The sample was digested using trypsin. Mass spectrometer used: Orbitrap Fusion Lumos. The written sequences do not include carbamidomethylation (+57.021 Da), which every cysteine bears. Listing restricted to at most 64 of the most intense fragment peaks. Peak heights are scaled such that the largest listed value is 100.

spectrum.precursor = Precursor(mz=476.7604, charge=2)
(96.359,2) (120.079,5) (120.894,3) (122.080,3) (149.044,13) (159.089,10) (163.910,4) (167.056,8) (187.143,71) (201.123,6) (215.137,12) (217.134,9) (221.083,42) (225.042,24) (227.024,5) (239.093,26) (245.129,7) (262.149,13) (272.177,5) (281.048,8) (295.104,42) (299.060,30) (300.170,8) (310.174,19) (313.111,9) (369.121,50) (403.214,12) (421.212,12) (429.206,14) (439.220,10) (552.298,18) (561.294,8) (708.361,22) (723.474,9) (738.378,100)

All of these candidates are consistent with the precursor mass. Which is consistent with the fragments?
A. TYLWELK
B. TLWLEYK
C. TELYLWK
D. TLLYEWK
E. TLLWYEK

Answer B: TLWLEYK. Count of matched b and y ions: 0 for A, 5 for B, 0 for C, 2 for D and 3 for E.

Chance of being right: 0.95
Fragment assignments:
| m/z | ion |
|---|---|
| 159.09 | W immonium |
| 187.14 | a2 |
| 215.14 | b2 |
| 310.17 | y2 |
| 439.22 | y3 |
| 552.30 | y4 |
| 738.38 | y5 |